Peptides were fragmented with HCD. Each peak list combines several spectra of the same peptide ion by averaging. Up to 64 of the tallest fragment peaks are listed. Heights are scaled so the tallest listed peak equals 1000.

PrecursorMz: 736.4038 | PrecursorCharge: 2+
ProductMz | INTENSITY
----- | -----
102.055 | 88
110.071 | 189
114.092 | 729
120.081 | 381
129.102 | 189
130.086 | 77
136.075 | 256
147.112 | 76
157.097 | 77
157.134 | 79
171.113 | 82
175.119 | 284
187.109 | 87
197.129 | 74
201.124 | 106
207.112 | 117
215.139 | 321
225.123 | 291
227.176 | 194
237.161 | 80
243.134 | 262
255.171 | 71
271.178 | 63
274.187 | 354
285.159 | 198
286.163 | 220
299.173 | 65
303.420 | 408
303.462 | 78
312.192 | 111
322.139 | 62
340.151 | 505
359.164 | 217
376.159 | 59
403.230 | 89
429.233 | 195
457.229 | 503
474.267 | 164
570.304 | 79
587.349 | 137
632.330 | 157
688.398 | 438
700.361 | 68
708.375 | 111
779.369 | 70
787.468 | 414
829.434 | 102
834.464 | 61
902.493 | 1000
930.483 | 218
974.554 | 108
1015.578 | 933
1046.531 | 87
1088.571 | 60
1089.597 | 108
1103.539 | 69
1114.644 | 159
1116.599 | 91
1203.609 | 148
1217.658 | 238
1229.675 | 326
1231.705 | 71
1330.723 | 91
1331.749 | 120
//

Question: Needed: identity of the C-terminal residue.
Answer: Arginine, written R.

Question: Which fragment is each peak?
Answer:
  175.119 y1
  274.187 y2
  403.230 y3
  474.267 y4
  587.349 y5
  688.398 y6
  787.468 y7
  902.493 y8
  1015.578 y9
  1114.644 y10
  1229.675 y11
  1330.723 y12
  243.134 b2
  457.229 b4
  225.123 b2-18
  340.151 b3-18
  114.092 a1
  215.139 a2
  429.233 a4
  201.124 VT internal
  102.055 E immonium
  1331.749 y12+i

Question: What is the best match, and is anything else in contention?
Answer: (+42.01)-VTDVIDVTIAEVR
Conf.: very high, 99%
Lower-ranked matches: none

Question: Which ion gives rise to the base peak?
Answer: m/z 902.493, ion y8, the last 8 residues (DVTIAEVR), charge 1+.

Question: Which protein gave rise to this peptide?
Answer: Exoribonuclease 2 (rnb, P30850), residues 620 to 632.

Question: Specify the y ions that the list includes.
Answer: y1, y2, y3, y4, y5, y6, y7, y8, y9, y10, y11 and y12.

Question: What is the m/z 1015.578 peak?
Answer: You are looking at y9 at m/z 1015.578, which corresponds to the last 9 residues (IDVTIAEVR), charge 1+.